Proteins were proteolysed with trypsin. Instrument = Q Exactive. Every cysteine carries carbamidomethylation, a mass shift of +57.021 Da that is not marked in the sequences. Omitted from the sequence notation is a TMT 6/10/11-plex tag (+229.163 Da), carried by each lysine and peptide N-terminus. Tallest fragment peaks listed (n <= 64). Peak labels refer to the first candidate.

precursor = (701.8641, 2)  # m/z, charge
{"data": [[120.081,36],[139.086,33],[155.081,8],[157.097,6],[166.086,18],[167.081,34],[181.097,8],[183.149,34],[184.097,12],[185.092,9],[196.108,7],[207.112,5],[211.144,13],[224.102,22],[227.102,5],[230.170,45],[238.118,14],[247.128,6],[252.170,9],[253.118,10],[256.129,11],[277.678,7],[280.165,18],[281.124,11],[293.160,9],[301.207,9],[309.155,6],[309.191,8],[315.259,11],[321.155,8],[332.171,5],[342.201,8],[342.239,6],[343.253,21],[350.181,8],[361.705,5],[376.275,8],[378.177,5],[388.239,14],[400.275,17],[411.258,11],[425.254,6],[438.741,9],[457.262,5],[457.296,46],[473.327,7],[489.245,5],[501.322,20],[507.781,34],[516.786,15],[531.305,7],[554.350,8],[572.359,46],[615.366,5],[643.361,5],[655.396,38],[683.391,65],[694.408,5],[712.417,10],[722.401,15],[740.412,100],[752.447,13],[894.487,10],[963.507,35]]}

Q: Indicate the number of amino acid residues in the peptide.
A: Number of residues: 12.

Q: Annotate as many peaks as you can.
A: 342.239: y3 +PLL, 343.253: b1 +L, 400.275: b2 +G, 457.296: b3 +G, 554.350: b4 +P, 683.391: b5 +E, 740.412: b6 +G, 894.487: b8 +PG, 411.258: y4-H3PO4, 722.401: b6-H2O, 963.507: b9-H3PO4, 315.259: a1, 655.396: a5, 712.417: a6, 230.170: tag ion

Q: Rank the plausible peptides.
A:
  LGGPEGPGS(ph)PLL - near certain, 99%

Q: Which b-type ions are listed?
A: b1, b2, b3, b4, b5, b6 and b8.

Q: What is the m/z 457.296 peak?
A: Ion b3 is the peak at m/z 457.296: the first 3 residues (LGG), charge 1+.

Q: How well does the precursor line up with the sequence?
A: Compared with the calculated m/z (701.8627), the error amounts to +2.0 ppm.

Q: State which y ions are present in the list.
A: y3.